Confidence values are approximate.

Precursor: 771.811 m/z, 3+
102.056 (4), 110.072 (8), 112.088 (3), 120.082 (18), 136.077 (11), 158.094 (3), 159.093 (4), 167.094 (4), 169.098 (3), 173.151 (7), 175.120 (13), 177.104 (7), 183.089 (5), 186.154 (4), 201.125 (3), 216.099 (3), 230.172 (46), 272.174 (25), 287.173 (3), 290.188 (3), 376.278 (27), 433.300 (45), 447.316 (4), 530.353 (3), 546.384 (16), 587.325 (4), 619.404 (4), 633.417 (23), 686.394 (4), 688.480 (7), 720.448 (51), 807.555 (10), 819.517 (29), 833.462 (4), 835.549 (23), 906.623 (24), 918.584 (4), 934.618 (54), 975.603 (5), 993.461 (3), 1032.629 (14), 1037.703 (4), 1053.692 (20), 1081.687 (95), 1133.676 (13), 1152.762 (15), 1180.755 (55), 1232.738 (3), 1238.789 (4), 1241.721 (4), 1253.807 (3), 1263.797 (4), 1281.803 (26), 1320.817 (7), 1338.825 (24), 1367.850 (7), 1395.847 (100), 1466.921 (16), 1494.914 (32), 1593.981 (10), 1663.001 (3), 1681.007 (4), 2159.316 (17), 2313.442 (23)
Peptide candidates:
1) [TMT6plex]-TK[TMT6plex]FVFVTGGVVSSLGK[TMT6plex] [0.99]
Share of listed intensity explained: 82%
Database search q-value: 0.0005
Species: Cupriavidus necator
Order not shown by the fragments: T1-K2
What each peak is:
mz,ion
376.278,y1
433.300,y2
546.384,y3
633.417,y4
720.448,y5
819.517,y6
918.584,y7
975.603,y8
1032.629,y9
1133.676,y10
1232.738,y11
688.480,b2
835.549,b3
934.618,b4
1081.687,b5
1180.755,b6
1281.803,b7
1338.825,b8
1395.847,b9
1494.914,b10
1593.981,b11
1681.007,b12
1263.797,b7-H2O
1320.817,b8-H2O
1663.001,b12-H2O
807.555,a3
906.623,a4
1053.692,a5
1152.762,a6
1253.807,a7
1367.850,a9
1466.921,a10
201.125,internal VT
216.099,internal TGG
120.082,Imm-F
230.172,intact tag

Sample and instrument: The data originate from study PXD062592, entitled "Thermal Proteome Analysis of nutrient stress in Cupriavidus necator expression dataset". The biological source of the sample is Cupriavidus necator H16. The sample: strain: H16; material: cells. Proteins were subjected to digestion with trypsin. MS/MS acquired on Q Exactive. The peak lists were processed by MaxQuant, which moves fragments of known charge to their 1+ m/z.